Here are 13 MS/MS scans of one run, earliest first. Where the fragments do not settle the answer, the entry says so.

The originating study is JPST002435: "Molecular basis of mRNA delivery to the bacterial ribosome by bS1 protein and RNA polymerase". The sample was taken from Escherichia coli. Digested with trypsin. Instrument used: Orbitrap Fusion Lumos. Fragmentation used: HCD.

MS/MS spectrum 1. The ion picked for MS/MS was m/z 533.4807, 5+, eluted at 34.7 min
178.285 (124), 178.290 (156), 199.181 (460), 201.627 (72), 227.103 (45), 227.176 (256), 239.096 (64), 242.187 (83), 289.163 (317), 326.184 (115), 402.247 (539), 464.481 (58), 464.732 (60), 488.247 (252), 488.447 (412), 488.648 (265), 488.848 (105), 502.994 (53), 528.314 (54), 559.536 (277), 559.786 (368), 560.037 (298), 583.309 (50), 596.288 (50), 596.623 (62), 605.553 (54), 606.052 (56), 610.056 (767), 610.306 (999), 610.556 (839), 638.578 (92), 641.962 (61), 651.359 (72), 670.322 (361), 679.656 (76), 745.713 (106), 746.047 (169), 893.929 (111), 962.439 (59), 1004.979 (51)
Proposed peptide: unassigned

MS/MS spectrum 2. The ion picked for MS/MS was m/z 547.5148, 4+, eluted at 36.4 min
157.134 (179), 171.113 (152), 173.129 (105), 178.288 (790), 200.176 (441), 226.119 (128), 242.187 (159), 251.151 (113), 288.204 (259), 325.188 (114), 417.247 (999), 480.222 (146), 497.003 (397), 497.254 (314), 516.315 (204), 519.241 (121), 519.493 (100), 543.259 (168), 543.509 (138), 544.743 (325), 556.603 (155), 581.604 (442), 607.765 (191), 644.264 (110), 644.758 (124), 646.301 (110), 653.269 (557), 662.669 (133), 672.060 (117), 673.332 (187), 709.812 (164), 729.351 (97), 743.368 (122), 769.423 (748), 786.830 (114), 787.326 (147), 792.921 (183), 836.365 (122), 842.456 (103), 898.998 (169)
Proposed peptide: LHVHDENNEC(cam)GIGD(-h2o)VVEIR
Probability correct: 0.85
Alternative assignments: something unlisted, probability 0.15
Chemical formula: C91H143N29O32S | Theoretical neutral mass: 2186.0175 Da | Cleavages seen: 10 of 18 | Order not fixed by the main ion series: V3-N8, C10-G11, G13-D14, I18-R19
Peak labels:
171.11: internal GI
251.15: b2+
288.20: y2+
417.25: y3+
480.22: b8++
516.32: y4+
519.24: y18++++
519.49: y18++++ isotope
543.26: parent-NH3++++
543.51: parent-NH3++++ isotope
544.74: b9++
644.26: b11-H2O++
644.76: b11-NH3++
646.30: y17+++
653.27: b11++
709.81: b12++
769.42: y7+
786.83: b14++
787.33: b14++ isotope
836.37: b15++

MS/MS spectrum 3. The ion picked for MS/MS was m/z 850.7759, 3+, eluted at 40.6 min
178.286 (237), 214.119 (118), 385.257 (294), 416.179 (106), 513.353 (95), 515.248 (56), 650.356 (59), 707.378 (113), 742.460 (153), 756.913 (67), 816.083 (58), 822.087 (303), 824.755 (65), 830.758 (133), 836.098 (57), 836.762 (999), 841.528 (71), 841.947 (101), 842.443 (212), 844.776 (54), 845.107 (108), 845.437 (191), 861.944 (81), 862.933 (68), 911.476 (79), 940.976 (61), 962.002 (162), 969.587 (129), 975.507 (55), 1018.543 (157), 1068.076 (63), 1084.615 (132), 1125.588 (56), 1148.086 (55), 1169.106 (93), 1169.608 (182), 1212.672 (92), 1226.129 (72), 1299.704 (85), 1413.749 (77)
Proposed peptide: not identified

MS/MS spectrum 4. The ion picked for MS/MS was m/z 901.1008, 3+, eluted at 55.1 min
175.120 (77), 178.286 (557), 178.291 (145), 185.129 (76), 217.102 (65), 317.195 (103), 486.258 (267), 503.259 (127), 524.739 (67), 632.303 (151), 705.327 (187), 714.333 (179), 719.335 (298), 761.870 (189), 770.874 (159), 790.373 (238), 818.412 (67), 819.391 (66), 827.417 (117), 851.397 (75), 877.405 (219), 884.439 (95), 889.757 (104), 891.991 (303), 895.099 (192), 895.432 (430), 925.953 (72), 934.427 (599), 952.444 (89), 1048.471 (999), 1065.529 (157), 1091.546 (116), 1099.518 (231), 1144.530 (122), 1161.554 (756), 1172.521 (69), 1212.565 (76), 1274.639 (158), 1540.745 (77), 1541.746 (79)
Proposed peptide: IEKDW(ox)YTLM(ox)NTIINGSASEADAAR
Probability correct: 0.75
Alternative assignments: something unlisted, probability 0.25
Peak labels:
175.12: y1+
317.20: y3+
486.26: b4+
503.26: y5+
524.74: y11++
632.30: y6+
705.33: b11-H2O++
714.33: b11++
719.34: y7+
761.87: b12-H2O++
770.87: b12++
790.37: y8+
818.41: b13-H2O++
827.42: b13++
851.40: b6+
877.41: y9+
884.44: b14++
895.10: parent-H2O+++
895.43: parent-NH3+++
925.95: y18++
934.43: y10+
952.44: b7+
1048.47: y11+
1065.53: b8+
1099.52: y20-H2O++
1144.53: y12-NH3+
1161.55: y12+
1212.57: b9+
1274.64: y13+
1540.75: b12+
1541.75: b12+ isotope

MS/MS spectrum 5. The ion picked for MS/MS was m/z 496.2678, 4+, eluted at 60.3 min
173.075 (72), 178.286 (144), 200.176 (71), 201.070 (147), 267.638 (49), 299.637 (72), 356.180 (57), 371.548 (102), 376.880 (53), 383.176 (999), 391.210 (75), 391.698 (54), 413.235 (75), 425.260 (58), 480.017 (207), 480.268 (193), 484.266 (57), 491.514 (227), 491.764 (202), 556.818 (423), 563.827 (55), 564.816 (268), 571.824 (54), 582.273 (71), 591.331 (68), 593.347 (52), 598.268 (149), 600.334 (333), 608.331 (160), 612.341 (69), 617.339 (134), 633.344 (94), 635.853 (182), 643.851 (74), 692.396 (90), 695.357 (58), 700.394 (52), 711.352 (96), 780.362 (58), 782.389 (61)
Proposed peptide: none found

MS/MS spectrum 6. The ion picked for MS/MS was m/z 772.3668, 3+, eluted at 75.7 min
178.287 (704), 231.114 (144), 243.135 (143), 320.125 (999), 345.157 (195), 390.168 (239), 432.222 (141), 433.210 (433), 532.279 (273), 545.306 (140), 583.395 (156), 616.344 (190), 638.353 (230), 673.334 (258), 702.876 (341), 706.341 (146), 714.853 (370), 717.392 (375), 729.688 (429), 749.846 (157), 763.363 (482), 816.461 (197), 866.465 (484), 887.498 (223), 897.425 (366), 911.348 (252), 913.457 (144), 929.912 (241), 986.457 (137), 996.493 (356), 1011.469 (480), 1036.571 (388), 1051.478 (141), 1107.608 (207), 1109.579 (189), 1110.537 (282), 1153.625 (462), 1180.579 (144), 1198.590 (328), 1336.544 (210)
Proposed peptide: unknown

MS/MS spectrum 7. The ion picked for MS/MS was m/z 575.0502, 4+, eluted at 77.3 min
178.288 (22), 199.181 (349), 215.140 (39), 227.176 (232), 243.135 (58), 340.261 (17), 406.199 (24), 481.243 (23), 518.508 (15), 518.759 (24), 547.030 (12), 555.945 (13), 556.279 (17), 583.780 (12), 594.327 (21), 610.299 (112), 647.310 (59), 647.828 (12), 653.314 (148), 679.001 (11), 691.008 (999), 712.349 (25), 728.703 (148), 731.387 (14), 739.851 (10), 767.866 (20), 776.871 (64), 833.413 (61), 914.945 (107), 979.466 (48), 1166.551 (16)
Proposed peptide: LLLEYLEEKYE(me)EHLYE(me)R
Probability correct: 0.40
Alternative assignments: LLLEYLEEKYEE(me)HLYE(me)R, probability 0.40; something unlisted, probability 0.20
Peak labels under the best match:
199.18: a2+
215.14: internal LE-CO
227.18: b2+
243.14: internal LE
340.26: b3+
406.20: internal LEY
481.24: y3+
518.51: y15++++
518.76: y15++++ isotope
555.95: y12+++
556.28: y12+++ isotope
583.78: y8++
594.33: y4+
610.30: y13+++
647.83: y9++
653.31: y14+++
691.01: y15+++
712.35: y10++
728.70: y16+++
731.39: y5+
767.87: y11-H2O++
776.87: y11++
833.41: y12++
914.95: y13++
979.47: y14++
1166.55: y8+

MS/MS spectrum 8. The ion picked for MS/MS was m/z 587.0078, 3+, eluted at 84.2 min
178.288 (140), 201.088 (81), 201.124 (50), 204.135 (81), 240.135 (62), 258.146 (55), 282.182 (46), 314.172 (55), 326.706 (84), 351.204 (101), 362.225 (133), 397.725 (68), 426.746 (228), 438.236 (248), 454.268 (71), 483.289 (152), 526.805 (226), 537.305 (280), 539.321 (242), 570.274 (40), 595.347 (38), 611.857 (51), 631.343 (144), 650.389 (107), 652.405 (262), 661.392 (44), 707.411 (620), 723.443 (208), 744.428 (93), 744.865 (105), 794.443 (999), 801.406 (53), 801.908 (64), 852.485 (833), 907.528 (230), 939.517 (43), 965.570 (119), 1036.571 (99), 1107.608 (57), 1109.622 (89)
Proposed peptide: KEPAILAEISGIVSFGK
Probability correct: 0.99
Chemical formula: C81H135N19O24 | Theoretical neutral mass: 1757.9927 Da | Cleavages seen: 12 of 16 | Termini: one end was not made by the enzyme | Order not fixed by the main ion series: K1-E2, P3-I5, G16-K17
Peak labels:
201.09: internal AE
201.12: internal IS
204.14: y2+
240.14: b2-H2O+
258.15: b2+
282.18: internal PAI
314.17: internal LAE
326.71: b6++
351.20: y3+
362.23: b7++
397.73: y8++
426.75: b8++
438.24: y4+
454.27: y9++
483.29: b9++
526.81: b10++
537.31: y5+
539.32: b5+
595.35: internal PAILAE
611.86: b12++
650.39: y6+
652.41: b6+
661.39: b13++
707.41: y7+
723.44: b7+
794.44: y8+
852.49: b8+
907.53: y9+
965.57: b9+
1036.57: y10+
1107.61: y11+
1109.62: b11+

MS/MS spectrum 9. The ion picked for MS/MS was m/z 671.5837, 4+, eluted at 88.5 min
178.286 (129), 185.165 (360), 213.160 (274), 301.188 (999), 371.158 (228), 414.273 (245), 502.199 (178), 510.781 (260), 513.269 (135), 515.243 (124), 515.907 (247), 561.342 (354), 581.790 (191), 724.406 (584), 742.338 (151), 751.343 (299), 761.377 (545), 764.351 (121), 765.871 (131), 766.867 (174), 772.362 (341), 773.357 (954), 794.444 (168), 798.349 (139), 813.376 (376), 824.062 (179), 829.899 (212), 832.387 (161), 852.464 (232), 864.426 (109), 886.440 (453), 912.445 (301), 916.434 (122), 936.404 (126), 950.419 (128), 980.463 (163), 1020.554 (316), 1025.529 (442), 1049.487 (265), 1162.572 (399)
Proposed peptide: IVDAQGNDVLIPGTDMPAQYFLPGK + an aluminium ion in place of three protons (+23.958 Da) (site open)
Probability correct: 0.40
Alternative assignments: something unlisted, probability 0.60
Peak labels:
185.17: a2+
213.16: b2+
301.19: y3+
414.27: y4+
510.78: y9++
561.34: y5+
724.41: y6+
764.35: y14-H2O++
773.36: y14++
813.38: b8+
829.90: y15++
852.46: y7+
886.44: y16++
912.45: b9+
1020.55: y9+
1025.53: b10+

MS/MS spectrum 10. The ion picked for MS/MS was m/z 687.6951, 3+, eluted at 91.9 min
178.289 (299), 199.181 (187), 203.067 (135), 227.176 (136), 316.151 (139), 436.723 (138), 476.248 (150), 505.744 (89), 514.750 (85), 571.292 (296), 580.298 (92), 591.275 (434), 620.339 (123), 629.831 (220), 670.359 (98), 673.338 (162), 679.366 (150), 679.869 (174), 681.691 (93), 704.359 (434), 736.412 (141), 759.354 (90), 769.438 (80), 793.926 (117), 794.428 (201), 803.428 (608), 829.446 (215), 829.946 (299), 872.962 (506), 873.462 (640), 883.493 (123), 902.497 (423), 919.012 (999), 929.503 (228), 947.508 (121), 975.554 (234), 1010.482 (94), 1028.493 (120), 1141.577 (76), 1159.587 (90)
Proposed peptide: no peptide assigned

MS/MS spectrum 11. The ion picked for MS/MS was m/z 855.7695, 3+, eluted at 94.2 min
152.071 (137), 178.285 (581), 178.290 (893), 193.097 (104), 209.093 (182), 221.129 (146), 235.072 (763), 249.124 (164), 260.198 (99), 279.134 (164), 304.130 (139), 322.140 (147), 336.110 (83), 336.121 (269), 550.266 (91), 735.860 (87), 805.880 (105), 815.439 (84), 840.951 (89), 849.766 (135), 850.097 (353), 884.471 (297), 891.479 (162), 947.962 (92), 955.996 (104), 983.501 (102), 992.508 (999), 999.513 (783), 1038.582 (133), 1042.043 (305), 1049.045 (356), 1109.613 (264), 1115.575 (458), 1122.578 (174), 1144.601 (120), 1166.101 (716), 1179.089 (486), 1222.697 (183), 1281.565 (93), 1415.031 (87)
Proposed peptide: unknown

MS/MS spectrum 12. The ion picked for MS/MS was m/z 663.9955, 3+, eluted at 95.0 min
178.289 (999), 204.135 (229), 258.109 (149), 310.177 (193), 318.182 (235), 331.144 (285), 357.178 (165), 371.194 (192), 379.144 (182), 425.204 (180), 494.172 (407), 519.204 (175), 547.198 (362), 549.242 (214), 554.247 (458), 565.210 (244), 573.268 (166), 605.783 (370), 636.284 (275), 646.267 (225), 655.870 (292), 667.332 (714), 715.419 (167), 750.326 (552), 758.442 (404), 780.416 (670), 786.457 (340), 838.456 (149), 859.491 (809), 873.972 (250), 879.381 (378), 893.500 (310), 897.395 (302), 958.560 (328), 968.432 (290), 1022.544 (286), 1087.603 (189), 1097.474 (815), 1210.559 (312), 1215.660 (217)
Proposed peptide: RGFE(me)MDFAELLLEDYK
Probability correct: 0.45
Alternative assignments: R(me)GFEMDFAELLLEDYK, probability 0.25; RGFEMD(me)FAELLLEDYK, probability 0.20; something unlisted, probability 0.10
Peak labels under the best match:
310.18: y2+
425.20: y3+
549.24: b9++
554.25: y4+
605.78: b10++
667.33: y5+
750.33: b6+
780.42: y6+
879.38: b7-H2O+
893.50: y7+
897.40: b7+
968.43: b8+
1022.54: y8+
1097.47: b9+
1210.56: b10+

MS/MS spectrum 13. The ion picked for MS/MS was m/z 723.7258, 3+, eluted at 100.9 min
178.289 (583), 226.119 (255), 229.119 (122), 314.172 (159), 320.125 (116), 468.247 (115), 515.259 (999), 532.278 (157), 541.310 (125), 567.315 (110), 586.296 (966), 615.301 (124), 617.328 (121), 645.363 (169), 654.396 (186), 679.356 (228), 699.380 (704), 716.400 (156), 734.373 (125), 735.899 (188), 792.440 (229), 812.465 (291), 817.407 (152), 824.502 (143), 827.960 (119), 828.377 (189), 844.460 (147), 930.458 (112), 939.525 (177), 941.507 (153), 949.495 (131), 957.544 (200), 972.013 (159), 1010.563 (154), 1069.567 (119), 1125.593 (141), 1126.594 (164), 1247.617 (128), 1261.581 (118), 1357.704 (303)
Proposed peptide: EAIFALAQIE(me)QELIAPENR
Probability correct: 0.90
Chemical formula: C97H157N25O31 | Theoretical neutral mass: 2168.1477 Da | Cleavages seen: 12 of 18 | Order not fixed by the main ion series: E1-I3, F4-A5, P16-R19
Peak labels:
314.17: b3+
515.26: y4+
532.28: b5+
586.30: y5+
645.36: b6+
699.38: y6+
716.40: b7+
812.47: y7+
844.46: b8+
939.53: b9-H2O+
941.51: y8+
957.54: b9+
1069.57: y9+
1357.70: b12+